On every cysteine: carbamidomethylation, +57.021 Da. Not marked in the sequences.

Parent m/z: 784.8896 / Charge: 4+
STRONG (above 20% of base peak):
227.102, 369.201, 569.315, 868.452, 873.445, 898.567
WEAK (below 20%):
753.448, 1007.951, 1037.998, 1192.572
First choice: AAPEGIDVYFDNVGGEHLEAAIDAITVHGR
Reliability: possible
Also possible: none
Observed mass: 3135.529 Da
Explained peaks: [(227.102, "int PE"), (369.201, "y3"), (569.315, "y5"), (753.448, "y7"), (868.452, "y8"), (873.445, "y17++"), (1192.572, "b23++")]

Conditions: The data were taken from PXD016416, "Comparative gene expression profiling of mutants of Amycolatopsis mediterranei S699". The analysed material came from Amycolatopsis mediterranei S699. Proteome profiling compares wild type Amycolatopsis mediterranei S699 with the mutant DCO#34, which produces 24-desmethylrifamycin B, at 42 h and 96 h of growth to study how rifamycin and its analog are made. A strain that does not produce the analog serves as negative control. Sample conditions: material: cells. The peptides come from proteins digested with trypsin. What were the spectra measured on? Q Exactive.